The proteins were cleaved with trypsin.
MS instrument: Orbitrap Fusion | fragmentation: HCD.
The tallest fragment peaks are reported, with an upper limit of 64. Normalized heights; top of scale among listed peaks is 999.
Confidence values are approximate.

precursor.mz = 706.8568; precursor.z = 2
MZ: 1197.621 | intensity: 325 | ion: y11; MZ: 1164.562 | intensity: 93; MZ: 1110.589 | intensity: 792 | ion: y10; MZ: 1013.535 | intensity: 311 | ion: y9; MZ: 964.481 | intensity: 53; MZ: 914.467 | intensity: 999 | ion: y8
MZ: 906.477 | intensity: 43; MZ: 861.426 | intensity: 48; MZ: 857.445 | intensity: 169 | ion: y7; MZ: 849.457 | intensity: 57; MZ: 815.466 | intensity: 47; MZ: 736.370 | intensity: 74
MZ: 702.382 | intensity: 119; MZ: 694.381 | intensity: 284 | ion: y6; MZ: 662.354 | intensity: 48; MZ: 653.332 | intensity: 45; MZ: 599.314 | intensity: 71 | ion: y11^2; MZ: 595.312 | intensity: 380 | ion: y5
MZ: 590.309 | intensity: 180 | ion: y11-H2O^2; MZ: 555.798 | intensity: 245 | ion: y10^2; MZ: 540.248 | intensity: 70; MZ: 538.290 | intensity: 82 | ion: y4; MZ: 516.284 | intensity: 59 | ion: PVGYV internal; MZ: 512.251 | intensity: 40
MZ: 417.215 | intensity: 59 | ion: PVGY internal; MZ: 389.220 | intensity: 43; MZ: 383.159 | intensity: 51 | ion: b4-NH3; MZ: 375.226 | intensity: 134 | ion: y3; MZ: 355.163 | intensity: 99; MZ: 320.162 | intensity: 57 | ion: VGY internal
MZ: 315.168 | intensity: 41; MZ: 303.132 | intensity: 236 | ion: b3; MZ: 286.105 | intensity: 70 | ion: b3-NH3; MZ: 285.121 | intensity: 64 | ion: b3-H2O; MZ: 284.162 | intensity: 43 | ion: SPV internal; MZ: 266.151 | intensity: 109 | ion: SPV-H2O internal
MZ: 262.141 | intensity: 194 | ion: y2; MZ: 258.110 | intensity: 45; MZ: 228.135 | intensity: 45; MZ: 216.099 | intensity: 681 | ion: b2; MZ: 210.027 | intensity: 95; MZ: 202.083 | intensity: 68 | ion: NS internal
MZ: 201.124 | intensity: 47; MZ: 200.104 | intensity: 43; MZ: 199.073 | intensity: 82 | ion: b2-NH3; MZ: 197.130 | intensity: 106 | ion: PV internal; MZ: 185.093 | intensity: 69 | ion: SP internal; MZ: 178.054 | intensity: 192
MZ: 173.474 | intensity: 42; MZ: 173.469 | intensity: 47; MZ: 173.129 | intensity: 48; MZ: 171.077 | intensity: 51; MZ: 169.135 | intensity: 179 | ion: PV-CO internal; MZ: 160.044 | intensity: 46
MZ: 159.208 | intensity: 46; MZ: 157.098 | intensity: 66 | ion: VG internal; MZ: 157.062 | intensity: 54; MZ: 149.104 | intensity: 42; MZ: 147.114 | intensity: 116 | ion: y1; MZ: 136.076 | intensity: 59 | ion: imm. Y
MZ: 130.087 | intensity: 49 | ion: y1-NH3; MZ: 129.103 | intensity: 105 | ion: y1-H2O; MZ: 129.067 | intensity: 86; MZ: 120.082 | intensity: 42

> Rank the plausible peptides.
TNSPVGYVGYIDK (secure)

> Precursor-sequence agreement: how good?
Theoretical m/z = 706.8564, thus error = +0.5 ppm.

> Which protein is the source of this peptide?
Uncharacterized protein (KSMBR1_3396, A0A2C9CJM0, Kuenenia stuttgartiensis), residues 89 to 101 (not unique: other genes encoding it, 2).